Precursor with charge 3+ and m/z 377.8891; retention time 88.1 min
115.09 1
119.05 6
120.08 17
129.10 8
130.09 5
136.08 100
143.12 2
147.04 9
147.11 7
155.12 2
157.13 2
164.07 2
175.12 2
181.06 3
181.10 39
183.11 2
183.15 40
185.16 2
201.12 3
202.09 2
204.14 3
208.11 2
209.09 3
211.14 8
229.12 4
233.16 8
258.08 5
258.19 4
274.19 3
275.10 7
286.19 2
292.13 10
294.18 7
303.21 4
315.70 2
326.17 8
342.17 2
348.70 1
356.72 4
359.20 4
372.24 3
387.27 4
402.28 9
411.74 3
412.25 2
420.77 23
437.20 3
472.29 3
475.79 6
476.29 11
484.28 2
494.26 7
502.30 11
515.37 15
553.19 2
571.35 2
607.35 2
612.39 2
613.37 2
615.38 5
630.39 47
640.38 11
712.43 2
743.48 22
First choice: YQPIDLVRK [0.99]
Calculated monoisotopic mass: 1130.6448 Da
Precursor error: +0.6 ppm
Explained intensity: 65%
Species: Homo sapiens
Order taken from the database: Y1-Q2
Annotation: 129.10 y_1-H2O, 130.09 y_1-NH3, 136.08 imm Y, 147.11 y_1, 183.15 int PI-CO, 201.12 int ID-CO, 211.14 int PI, 229.12 int ID, 258.19 y_4^2, 275.10 b_2-NH3, 286.19 y_2-NH3, 292.13 b_2, 303.21 y_2, 315.70 y_5^2, 326.17 int PID, 372.24 y_6^2, 402.28 y_3, 412.25 y_7-NH3^2, 420.77 y_7^2, 475.79 y_8-H2O^2, 476.29 y_8-NH3^2, 515.37 y_4, 612.39 y_5-H2O, 613.37 y_5-NH3, 630.39 y_5, 743.48 y_6

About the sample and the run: The sample analysed here came from Homo sapiens. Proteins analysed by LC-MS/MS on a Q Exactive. Sample conditions: method: Q Exactive, LC-MS/MS. Digestion enzyme: trypsin. Fragmentation: HCD.